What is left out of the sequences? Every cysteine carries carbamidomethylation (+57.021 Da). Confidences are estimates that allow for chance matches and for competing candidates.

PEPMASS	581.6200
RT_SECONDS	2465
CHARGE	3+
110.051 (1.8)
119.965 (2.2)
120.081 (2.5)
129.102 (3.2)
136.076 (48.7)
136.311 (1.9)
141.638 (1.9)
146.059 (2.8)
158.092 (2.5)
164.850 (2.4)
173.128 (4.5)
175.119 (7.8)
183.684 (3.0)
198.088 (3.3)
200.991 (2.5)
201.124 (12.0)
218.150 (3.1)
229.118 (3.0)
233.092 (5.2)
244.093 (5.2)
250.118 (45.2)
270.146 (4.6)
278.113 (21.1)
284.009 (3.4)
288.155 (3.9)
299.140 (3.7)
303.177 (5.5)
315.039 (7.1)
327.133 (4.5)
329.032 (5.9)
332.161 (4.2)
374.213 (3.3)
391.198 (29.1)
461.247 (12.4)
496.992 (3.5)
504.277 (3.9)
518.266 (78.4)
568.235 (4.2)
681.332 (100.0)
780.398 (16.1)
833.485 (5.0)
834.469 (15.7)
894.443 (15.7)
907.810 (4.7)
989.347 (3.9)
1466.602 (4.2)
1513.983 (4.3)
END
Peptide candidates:
1. NYILDQTNVYGSAQR as its M+1 isotope [85%]
Formula: C75H116N22O26 | Calculated monoisotopic mass: 1740.8431 Da | Intensity explained: 78% | Cleavages seen: 11 of 14 | Source protein: Heterogeneous nuclear ribonucleoprotein U-like protein 1 (HNRNPUL1, Q9BUJ2) | Order taken from the database: N1-Y2, D5-T7
Peak assignments:
- y1+, 175.12
- y2+, 303.18
- y3+, 374.21
- y4+, 461.25
- y5+, 518.27
- y6+, 681.33
- y7+, 780.40
- y8+, 894.44
- b2+, 278.11
- b3+, 391.20
- b4+, 504.28
- y1-NH3+, 158.09
- y6-H2O++, 332.16
- a2+, 250.12
- internal LD-CO, 201.12
- internal LD, 229.12
- internal DQ, 244.09
- imm. Y, 136.08

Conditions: Sample source (organism): Homo sapiens. Proteolysis was carried out with trypsin. Fragmentation technique: HCD.